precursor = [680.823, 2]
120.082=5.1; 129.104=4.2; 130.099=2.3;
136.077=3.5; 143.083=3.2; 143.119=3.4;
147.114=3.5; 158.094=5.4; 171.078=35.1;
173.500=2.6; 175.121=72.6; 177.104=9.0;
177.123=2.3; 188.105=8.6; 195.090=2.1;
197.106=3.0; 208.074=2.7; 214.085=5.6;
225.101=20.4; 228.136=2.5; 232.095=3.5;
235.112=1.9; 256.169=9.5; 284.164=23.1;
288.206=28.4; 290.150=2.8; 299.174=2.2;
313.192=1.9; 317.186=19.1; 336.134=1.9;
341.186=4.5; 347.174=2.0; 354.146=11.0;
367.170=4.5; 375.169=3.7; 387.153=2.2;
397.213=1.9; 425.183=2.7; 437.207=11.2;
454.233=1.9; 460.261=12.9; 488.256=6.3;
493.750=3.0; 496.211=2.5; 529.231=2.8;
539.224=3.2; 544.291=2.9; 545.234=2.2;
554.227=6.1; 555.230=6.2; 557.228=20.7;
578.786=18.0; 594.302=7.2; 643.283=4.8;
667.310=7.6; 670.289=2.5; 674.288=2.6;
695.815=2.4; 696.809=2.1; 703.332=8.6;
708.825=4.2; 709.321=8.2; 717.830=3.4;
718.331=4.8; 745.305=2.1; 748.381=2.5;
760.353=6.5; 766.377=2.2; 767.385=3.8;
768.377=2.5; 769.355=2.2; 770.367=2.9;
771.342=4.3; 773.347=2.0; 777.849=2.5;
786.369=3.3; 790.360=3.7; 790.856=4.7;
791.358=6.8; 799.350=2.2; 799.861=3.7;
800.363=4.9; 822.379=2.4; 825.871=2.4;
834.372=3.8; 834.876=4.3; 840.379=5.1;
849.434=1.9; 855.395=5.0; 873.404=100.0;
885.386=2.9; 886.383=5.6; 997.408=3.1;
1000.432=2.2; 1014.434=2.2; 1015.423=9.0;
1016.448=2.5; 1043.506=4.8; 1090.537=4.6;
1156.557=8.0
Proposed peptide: GFP[Oxidation]GLP[Oxidation]GP[Oxidation]SGEP[Oxidation]GK 75%
Interpreted peaks: y9 (873.40), internal-P[Oxidation]GL (284.16), internal-P[Oxidation]GP[Oxidation]SGE (557.23), y3 (317.19), y12++ (578.79), a5 (460.26), y9++ (437.21), a2 (177.10), y7 (703.33), y12 (1156.56), y8 (760.35), b5 (488.26), F immonium (120.08), y9-H2O (855.40), y11 (1043.51), internal-GLP[Oxidation]G (341.19), y1-H2O (129.10), b4 (375.17), y1 (147.11), y10++ (493.75), a3 (290.15), y3-H2O (299.17), internal-P[Oxidation]SGE (387.15), a4 (347.17), internal-P[Oxidation]GLP[Oxidation]G (454.23), internal-P[Oxidation]GLP[Oxidation] (397.21)

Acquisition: Biological source: Sus scrofa. Sample details: material: small intestinal submucosa; treatment: decellularized (commercial). Proteins were proteolysed with trypsin. Mass spectrometer used: Orbitrap Fusion.